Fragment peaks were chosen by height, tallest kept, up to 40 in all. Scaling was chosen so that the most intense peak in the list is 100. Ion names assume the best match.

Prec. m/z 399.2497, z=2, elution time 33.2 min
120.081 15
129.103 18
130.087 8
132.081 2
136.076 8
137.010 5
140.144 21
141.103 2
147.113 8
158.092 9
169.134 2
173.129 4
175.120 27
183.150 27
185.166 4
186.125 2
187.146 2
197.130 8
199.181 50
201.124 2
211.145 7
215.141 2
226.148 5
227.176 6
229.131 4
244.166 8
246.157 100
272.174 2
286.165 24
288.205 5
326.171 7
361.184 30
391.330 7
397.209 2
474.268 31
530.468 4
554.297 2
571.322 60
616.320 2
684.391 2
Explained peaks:
  175.120 y1
  246.157 y2
  361.184 y3
  474.268 y4
  571.322 y5
  286.165 y5^2
  227.176 b2
  158.092 y1-17
  229.131 y2-17
  554.297 y5-17
  199.181 a2
  183.150 int. LP-28
  211.145 int. LP
  326.171 int. PLD
  397.209 int. PLDA
Peptide call: LLPLDAR (confidence 99%)
Mods: none; Calculated monoisotopic mass: 796.4807 Da; Error: +5.2 ppm; Residues whose order the peaks leave open: none

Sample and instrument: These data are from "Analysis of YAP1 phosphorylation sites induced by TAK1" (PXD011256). In terms of species, the sample is from Homo sapiens. Sample conditions: strain: HEK293T; material: cells; genotype: Flag-YAP with HA-TAK1 kinase-dead overexpression; extract: anti-Flag immunoprecipitate (YAP). Digestion was done with trypsin. Instrument used: LTQ Orbitrap Elite. Fragmentation used: HCD.